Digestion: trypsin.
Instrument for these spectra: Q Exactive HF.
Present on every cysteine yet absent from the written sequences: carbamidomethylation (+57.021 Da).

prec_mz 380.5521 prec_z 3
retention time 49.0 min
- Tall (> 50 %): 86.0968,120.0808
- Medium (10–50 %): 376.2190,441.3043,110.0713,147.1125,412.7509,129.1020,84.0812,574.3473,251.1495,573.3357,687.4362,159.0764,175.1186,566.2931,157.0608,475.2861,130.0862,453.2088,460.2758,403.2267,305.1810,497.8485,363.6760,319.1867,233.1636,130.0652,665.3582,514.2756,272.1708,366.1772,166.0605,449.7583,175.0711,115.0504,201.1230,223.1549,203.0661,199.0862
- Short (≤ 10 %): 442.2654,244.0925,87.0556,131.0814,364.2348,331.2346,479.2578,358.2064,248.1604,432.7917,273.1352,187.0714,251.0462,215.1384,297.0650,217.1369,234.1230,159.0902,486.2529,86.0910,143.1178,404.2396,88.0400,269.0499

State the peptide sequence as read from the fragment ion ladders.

For precursor m/z 380.5521 and charge 3+: neutral mass 1138.634 Da.

y ladder, starting at 19.018 for water plus a proton, read from the C-terminus:
y1 147.1125: +128.0947 = K
y2 248.1604: +101.0479 = T
y3 305.1810: +57.0206 = G
y4 376.2190: +71.0380 = A
y5 475.2861: +99.0671 = V
y6 574.3473: +99.0612 = V
y7 687.4362: +113.0889 = L/I
Whole peptide (MH+) minus the last y ion: 452.21 = a gap that this step does not resolve

b ladder as read from the N-terminus, with a proton (1.007) as the base:
b2 203.0661: +202.0588 = possibly A + M, or D + S
b4 453.2088: +250.1427 = possibly H + L/I
b5 566.2931: +113.0843 = L/I
b6 665.3582: +99.0651 = V

Partial sequence: [gap 202.0588][gap 250.1427]LVVAGTK. I and L are not distinguished.

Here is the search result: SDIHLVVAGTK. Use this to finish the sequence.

SD accounts for the 202.0588 gap (calc. 202.059).
IH accounts for the 250.1427 gap (calc. 250.143).
Total: 1138.635 Da calculated, 1138.634 Da from the precursor.

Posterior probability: 99%
Interpreted peaks: {"imm(K-NH3)": 84.0812, "imm(L/I)": 86.0968, "imm(D)": 88.0400, "imm(H)": 110.0713, "y1-H2O": 129.1020, "y1-NH3": 130.0862, "int(GT-CO)": 131.0814, "y1": 147.1125, "int(GT)": 159.0764, "a2": 175.0711, "b2": 203.0661, "int(IH-CO)": 223.1549, "y2": 248.1604, "int(IH)": 251.1495, "y3": 305.1810, "y4-H2O": 358.2064, "int(IHL)": 364.2348, "int(DIH)": 366.1772, "y4": 376.2190, "y8-NH3(2+)": 404.2396, "y8(2+)": 412.7509, "b4": 453.2088, "y5": 475.2861, "int(DIHL)": 479.2578, "b5": 566.2931, "y6": 574.3473, "b6": 665.3582, "y7": 687.4362}